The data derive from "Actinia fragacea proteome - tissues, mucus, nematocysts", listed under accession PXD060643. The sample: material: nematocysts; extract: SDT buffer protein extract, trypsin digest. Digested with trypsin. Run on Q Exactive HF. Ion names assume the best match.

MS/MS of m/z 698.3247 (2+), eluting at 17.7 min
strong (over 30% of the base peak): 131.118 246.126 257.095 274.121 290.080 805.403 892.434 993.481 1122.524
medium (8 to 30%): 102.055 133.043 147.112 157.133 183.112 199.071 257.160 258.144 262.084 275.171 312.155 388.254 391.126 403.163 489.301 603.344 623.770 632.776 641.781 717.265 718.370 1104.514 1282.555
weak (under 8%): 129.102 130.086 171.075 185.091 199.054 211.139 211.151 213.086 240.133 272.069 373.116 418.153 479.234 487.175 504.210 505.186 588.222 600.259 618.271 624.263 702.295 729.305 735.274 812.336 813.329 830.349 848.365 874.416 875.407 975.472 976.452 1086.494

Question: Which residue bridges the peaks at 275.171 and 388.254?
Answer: A residue mass of 113.084, that of leucine or isoleucine (L/I), matches the observed gap of 113.083.

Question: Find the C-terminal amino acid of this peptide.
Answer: K (lysine).

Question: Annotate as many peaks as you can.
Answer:
147.11: y(1)
275.17: y(2)
388.25: y(3)
489.30: y(4)
603.34: y(5)
718.37: y(6)
805.40: y(7)
892.43: y(8)
993.48: y(9)
1122.52: y(10)
1282.56: y(11)
641.78: y(11)^2+
274.12: b(2)
403.16: b(3)
504.21: b(4)
129.10: y(1)-18
130.09: y(1)-17
257.16: y(2)-18
258.14: y(2)-17
874.42: y(8)-18
875.41: y(8)-17
975.47: y(9)-18
976.45: y(9)-17
1104.51: y(10)-18
632.78: y(11)-18^2+
246.13: a(2)
262.08: internal C[Carbamidomethyl]E-28
272.07: internal C[Carbamidomethyl]E-18
290.08: internal C[Carbamidomethyl]E
373.12: internal C[Carbamidomethyl]ET-18
391.13: internal C[Carbamidomethyl]ET
418.15: internal SDNT
102.06: imm E
133.04: imm C(cam)

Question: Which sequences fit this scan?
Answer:
  LC[Carbamidomethyl]ETSSDNTLQK - almost certain